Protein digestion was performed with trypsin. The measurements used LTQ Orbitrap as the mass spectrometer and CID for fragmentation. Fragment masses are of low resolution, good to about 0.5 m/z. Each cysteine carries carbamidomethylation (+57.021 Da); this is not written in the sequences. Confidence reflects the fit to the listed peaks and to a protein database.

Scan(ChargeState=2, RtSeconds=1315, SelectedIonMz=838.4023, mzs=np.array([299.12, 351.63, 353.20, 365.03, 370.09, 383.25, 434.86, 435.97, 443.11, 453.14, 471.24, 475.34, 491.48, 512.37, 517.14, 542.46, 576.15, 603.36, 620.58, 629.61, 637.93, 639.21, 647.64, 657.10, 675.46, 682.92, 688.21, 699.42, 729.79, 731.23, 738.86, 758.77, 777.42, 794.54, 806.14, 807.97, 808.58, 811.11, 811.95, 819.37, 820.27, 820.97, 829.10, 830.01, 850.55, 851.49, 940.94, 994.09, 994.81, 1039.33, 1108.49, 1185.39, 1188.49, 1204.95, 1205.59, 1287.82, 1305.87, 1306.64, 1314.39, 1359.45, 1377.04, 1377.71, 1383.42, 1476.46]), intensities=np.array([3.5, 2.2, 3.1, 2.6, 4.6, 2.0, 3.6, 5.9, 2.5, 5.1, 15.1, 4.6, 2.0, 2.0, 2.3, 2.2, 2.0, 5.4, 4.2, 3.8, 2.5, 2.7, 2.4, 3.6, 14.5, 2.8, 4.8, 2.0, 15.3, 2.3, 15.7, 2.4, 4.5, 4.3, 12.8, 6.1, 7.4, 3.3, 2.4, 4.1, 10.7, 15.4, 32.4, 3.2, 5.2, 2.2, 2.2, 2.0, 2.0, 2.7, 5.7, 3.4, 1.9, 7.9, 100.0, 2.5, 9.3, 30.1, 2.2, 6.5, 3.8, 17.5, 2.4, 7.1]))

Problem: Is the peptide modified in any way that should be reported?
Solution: No, nothing to report.

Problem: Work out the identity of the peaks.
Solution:
| m/z | ion |
|---|---|
| 1108.49 | y9 |
| 1205.59 | y10 +P |
| 1306.64 | y11 +T |
| 1377.71 | y12 +A |
| 738.86 | y13^2+ +V |
| 299.12 | b3 +AQV |
| 370.09 | b4 +A |
| 471.24 | b5 +T |
| 1185.39 | b11 |
| 1188.49 | y10-17 |
| 729.79 | y13-18^2+ |
| 353.20 | b4-17 |
| 453.14 | b5-18 |
| 850.55 | b8-18 |
| 829.10 | prec-18^2+ |

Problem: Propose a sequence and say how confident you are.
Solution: AQVATPNWSTEESQK - 0.99

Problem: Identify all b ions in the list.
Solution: b3, b4, b5 and b11.